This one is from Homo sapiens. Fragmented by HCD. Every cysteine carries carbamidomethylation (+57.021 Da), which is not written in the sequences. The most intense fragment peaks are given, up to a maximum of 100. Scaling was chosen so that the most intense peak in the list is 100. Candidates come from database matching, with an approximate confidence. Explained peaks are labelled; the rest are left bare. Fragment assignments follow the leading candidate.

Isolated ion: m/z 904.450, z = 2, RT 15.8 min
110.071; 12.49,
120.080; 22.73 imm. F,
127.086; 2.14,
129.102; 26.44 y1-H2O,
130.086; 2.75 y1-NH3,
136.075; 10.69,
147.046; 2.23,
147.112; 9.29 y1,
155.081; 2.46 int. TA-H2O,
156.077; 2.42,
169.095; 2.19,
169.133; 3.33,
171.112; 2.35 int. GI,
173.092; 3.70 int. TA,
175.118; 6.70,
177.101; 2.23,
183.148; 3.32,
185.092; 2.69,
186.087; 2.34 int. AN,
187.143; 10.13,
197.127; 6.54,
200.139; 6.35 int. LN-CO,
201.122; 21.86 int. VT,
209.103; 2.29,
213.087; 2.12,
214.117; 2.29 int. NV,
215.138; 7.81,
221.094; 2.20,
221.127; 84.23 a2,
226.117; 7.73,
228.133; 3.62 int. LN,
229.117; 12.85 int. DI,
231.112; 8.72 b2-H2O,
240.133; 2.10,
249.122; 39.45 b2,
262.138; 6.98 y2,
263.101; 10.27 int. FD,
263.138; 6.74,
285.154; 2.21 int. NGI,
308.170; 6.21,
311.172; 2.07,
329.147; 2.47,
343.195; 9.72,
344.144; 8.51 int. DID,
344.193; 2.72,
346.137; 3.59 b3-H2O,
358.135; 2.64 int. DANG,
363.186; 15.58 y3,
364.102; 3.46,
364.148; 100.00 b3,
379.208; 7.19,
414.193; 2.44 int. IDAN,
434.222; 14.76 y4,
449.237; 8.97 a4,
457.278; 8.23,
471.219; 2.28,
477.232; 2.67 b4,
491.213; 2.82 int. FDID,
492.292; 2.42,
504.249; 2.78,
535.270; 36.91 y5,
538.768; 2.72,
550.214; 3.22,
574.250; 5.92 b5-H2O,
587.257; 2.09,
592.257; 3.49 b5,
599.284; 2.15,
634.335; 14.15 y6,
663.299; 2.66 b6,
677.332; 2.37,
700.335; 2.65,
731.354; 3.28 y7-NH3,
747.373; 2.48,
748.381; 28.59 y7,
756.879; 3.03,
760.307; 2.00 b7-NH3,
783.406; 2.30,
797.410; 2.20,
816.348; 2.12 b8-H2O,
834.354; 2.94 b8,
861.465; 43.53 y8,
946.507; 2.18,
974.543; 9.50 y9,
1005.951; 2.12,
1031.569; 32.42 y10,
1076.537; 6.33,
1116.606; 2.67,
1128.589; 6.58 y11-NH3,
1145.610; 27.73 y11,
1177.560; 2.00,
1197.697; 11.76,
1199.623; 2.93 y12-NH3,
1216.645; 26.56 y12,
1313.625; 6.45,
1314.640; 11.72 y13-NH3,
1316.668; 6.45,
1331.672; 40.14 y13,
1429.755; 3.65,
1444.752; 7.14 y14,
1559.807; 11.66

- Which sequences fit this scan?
  TFDIDANGILNVTATDK
Confidence: probable

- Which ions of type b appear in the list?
  b2, b3, b4, b5, b6 and b8.

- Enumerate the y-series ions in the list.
  y1, y2, y3, y4, y5, y6, y7, y8, y9, y10, y11, y12, y13 and y14.